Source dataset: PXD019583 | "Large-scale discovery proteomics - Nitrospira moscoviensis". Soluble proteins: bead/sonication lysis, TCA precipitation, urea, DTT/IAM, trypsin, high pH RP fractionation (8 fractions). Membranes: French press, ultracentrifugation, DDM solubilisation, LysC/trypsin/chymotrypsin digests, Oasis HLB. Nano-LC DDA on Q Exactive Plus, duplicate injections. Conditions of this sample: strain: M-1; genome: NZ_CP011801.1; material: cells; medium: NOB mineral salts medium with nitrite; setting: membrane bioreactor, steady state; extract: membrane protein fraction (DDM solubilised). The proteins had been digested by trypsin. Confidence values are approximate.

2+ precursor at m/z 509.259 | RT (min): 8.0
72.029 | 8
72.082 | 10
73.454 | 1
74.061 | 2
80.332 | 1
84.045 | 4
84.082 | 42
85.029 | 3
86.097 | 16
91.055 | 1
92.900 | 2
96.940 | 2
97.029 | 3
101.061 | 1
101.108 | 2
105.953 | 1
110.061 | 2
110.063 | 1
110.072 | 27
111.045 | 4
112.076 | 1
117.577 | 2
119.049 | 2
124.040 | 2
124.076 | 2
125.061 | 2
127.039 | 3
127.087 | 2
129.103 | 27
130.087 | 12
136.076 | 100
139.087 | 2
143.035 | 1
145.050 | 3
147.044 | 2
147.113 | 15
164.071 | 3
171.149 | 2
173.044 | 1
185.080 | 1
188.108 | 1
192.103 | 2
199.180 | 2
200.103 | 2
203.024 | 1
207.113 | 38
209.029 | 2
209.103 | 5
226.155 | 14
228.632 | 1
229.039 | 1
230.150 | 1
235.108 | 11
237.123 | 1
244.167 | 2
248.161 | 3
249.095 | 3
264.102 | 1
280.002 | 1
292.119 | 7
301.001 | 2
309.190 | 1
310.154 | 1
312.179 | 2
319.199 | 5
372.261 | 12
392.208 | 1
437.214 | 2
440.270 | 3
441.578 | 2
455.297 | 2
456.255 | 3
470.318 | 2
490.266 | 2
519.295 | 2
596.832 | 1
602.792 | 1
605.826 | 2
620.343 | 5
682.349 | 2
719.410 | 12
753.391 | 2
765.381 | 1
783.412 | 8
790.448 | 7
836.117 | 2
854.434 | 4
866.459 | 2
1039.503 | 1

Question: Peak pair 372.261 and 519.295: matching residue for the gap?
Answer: The difference is 147.034, which corresponds to methionine (M) with oxidation, residue mass 147.035.

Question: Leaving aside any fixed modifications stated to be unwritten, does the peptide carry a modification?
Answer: Yes (oxidation on M5).

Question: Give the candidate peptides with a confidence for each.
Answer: YAYTM(ox)PKK
Probability correct: 99%

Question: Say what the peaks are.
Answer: 147.113 y1; 372.261 y3; 519.295 y4; 620.343 y5; 783.412 y6; 392.208 y6(2+); 854.434 y7; 235.108 b2; 129.103 y1-H2O; 130.087 y1-NH3; 455.297 y4-CH4SO; 719.410 y6-CH4SO; 790.448 y7-CH4SO; 207.113 a2; 226.155 internal PK; 74.061 Imm-T; 84.082 Imm-K-NH3; 101.108 Imm-K; 136.076 Imm-Y

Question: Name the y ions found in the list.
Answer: y1, y3, y4, y5, y6 and y7.

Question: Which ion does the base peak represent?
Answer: The ion at m/z 136.076 is Imm-Y, corresponding to the immonium ion of tyrosine.

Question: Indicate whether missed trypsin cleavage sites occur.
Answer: 1, on the C-terminal side of K7.

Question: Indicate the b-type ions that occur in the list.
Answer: b2.